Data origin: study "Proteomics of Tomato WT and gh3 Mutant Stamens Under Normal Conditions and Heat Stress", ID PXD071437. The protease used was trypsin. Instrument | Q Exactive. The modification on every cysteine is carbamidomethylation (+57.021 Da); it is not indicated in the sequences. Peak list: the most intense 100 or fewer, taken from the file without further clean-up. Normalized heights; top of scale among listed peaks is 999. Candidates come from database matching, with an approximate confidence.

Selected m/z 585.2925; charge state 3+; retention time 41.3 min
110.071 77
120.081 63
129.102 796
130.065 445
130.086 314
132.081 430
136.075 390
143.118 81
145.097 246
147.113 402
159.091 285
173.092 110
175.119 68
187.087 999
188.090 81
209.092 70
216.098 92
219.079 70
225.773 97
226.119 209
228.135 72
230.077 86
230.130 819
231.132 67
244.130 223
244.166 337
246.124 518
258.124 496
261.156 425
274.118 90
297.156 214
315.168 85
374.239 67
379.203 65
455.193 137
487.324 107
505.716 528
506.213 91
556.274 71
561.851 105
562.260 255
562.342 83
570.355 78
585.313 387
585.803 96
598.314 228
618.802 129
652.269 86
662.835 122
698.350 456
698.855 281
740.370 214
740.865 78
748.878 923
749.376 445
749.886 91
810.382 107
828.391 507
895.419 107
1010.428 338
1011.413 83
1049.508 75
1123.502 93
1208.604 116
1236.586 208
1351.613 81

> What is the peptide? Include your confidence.
AWTAEENRHGDLLNK (99%)

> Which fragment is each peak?
* 748.88 = y13^2
* 230.13 = a2
* 129.10 = y1-18
* 258.12 = b2
* 698.35 = y12^2
* 749.38 = y13^2 isotope
* 261.16 = y2
* 147.11 = y1
* 244.17 = y4^2
* 130.09 = y1-17
* 159.09 = immonium W
* 698.86 = y12^2 isotope
* 598.31 = y10^2
* 244.13 = y2-17
* 740.37 = y13-17^2
* 662.84 = y11^2
* 487.32 = y4
* 740.87 = y13-17^2 isotope
* 110.07 = immonium H
* 374.24 = y3
* 231.13 = a2 isotope

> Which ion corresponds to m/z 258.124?
The ion observed at m/z 258.124 is b2. It represents the first 2 residues (AW), charge 1+.

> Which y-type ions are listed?
y1, y2, y3, y4, y10, y11, y12 and y13.